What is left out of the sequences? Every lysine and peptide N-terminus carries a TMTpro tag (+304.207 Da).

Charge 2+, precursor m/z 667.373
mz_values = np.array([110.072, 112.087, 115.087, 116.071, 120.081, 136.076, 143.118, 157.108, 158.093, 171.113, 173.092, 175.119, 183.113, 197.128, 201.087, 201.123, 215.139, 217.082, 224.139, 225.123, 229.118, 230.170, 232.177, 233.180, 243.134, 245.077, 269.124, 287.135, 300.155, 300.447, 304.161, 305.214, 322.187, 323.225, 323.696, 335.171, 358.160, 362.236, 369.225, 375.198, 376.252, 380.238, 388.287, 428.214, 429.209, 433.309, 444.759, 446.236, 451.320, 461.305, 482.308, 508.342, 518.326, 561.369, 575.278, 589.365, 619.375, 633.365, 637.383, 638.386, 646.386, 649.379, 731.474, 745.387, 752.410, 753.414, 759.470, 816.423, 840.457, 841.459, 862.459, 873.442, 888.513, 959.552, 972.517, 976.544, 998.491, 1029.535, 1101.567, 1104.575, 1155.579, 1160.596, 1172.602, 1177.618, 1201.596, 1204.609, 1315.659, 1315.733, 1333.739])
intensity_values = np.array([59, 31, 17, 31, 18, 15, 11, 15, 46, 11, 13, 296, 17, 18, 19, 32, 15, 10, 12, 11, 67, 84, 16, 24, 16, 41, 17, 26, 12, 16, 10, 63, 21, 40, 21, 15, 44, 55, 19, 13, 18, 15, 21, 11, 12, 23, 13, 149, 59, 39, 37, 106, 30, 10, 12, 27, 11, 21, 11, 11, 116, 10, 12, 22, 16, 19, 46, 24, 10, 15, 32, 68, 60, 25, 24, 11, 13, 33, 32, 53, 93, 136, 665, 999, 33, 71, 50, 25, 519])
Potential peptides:
1) GVGAGLEAAER | high, 99%
Chemical formula: C50[13C]7H97N15[15N]2O19; Share of listed intensity explained: 34%; Protein: Huntingtin-interacting protein 1 (HIP1, O00291); Position in protein: 23-33; Organism: Homo sapiens
Annotation: Imm-R-NH3 = 112.087; y1-H2O = 157.108; y1-NH3 = 158.093; y1 = 175.119; y2-NH3 = 287.135; internal-GLE = 300.155; y2 = 304.161; whole tag = 305.214; b1 = 362.236; y3 = 375.198; y4-NH3 = 429.209; a2 = 433.309; y4 = 446.236; b2 = 461.305; b3 = 518.326; a4 = 561.369; y5 = 575.278; b4 = 589.365; b5 = 646.386; a6 = 731.474; y7 = 745.387; b6 = 759.470; y8 = 816.423; y9 = 873.442; b7 = 888.513; b8 = 959.552; y10 = 972.517; p = 1333.739

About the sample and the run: Sampled organism(s): Homo sapiens. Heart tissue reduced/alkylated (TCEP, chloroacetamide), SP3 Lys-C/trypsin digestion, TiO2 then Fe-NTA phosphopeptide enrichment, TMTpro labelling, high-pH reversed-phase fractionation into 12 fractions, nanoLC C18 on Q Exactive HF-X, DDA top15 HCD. Proteolysis: trypsin. The mass spectrometer was Q Exactive HF-X. Where isotope peaks gave a fragment's charge, it was converted to its singly charged m/z.